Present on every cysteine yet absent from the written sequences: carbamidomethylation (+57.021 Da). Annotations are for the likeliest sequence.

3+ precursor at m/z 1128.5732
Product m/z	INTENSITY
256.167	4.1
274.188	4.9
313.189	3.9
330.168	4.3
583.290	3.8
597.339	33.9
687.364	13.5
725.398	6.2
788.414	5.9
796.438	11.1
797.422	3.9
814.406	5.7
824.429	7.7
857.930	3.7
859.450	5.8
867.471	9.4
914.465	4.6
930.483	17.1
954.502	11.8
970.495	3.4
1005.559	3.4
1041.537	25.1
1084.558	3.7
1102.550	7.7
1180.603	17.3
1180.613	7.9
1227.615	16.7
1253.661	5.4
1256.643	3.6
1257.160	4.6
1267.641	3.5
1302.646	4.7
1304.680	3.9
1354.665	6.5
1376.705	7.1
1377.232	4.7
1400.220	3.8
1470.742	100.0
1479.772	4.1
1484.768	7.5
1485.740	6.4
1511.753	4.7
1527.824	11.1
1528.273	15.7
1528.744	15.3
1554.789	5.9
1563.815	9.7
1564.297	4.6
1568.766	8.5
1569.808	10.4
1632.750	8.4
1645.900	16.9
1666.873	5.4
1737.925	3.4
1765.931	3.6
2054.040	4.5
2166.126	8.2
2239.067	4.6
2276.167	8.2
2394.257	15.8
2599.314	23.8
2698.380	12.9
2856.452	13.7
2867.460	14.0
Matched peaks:
  274.188 y2
  597.339 y5
  725.398 y6
  796.438 y7
  867.471 y8
  954.502 y9
  1041.537 y10
  1227.615 y11
  1256.643 y24++
  2599.314 y25
  2698.380 y26
  1400.220 y27++
  2856.452 y28
  330.168 b3
  1470.742 y13-NH3
  1569.808 y31-NH3++
Proposed peptide: VETPTGTVSGATARPDGAVEFLWSSAAQPPEVR - 90%
Elemental formula: C148H231N41O50; Monoisotopic mass: 3382.6793 Da; Mass error: +5.4 ppm; Taxon: Streptomyces rimosus; Precursor neutral mass: 3382.698 Da; Order not shown by the fragments: V1-T3, P4-T5, G10-L22, P29-E31, V32-R33

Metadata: The sample material stems from Streptomyces rimosus subsp. rimosus. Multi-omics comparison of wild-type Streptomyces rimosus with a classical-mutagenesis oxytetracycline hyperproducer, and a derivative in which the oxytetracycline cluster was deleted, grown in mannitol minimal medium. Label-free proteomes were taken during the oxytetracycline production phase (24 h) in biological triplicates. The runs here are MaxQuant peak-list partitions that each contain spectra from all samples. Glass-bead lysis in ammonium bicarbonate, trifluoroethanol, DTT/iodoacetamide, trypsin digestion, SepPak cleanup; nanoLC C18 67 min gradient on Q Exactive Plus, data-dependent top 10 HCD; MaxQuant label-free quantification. The sample: material: cells. The peptides come from proteins digested with trypsin. Where isotope peaks gave a fragment's charge, it was converted to its singly charged m/z.